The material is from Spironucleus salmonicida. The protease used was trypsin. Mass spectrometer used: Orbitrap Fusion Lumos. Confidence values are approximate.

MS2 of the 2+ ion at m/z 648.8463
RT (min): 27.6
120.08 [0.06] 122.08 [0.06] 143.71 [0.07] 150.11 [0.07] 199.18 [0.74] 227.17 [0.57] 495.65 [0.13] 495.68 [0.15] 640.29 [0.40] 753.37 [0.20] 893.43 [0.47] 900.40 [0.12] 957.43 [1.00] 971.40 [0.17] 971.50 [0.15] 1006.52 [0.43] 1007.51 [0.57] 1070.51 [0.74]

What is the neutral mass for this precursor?
1295.678 Da, i.e. (m/z − 1.00728) × 2.

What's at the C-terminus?
K, that is, lysine.

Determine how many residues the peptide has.
11 residues long.

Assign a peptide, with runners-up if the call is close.
LLLGM[Oxidation]ISNYEK
Posterior probability: 99%

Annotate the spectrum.
640.29: y5
753.37: y6
900.40: y7
957.43: y8
1070.51: y9
227.17: b2
893.43: y8-CH4SO
1006.52: y9-CH4SO
199.18: a2

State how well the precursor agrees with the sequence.
theoretical_mz=648.8470; error=-1.1 ppm.